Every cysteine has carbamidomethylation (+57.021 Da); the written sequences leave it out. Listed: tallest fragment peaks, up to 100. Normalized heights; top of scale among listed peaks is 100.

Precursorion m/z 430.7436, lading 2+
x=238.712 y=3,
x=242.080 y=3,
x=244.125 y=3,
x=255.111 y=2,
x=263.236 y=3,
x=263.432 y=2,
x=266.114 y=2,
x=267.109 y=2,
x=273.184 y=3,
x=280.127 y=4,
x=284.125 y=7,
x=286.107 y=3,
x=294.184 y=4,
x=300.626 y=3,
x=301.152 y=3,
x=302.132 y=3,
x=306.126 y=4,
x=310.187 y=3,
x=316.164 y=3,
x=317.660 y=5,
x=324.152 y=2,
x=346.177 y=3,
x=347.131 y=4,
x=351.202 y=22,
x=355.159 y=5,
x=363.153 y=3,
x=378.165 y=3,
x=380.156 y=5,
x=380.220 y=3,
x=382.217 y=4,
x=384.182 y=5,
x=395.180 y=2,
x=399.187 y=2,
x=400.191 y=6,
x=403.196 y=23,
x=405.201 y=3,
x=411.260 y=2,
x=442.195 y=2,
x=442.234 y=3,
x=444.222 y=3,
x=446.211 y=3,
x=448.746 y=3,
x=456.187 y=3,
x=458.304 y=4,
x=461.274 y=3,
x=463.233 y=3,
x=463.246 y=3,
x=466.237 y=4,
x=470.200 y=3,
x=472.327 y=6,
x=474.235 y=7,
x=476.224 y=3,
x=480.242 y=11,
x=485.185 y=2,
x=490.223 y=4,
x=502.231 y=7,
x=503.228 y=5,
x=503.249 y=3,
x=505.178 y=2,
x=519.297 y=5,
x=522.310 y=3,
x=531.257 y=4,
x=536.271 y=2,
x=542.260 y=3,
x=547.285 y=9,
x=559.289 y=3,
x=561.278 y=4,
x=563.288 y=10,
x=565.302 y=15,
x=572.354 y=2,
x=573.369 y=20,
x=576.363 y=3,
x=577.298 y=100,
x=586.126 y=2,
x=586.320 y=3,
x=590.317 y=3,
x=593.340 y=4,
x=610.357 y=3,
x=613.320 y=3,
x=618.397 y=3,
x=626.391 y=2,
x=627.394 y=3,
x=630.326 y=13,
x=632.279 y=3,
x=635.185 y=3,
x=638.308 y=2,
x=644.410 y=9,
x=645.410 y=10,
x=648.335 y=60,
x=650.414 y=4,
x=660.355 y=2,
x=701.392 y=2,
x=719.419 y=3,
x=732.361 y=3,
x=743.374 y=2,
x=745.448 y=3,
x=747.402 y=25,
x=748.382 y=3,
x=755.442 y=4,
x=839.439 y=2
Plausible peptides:
1. IVAPEGFK, 0.90
Precursor error: -8.9 ppm; Matched intensity: 41%; Cleavages seen: 6 of 7; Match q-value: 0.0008; From protein: Homoaconitase, mitochondrial (lys2, Q9UT74); Residues: 490-497; Taxon: Schizosaccharomyces pombe; Measured neutral mass: 859.473 Da; Residues whose order the peaks leave open: F7-K8
Assigned peaks: 266.114 -> PEG-H2O internal; 284.125 -> PEG internal; 294.184 -> y2; 351.202 -> y3; 355.159 -> APEG internal; 480.242 -> y4; 559.289 -> y5-H2O; 577.298 -> y5; 630.326 -> y6-H2O; 648.335 -> y6; 747.402 -> y7

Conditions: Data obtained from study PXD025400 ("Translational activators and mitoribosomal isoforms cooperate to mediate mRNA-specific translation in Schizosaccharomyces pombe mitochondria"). The sample originates from Schizosaccharomyces pombe 927. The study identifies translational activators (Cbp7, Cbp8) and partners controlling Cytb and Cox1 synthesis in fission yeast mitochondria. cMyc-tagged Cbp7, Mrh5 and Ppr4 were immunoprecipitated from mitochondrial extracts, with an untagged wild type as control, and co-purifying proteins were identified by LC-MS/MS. Experimental condition: material: mitochondria; extract: anti-cMyc immunoprecipitate. Enzymatic digestion was performed using trypsin. The mass spectrometer was timsTOF Pro.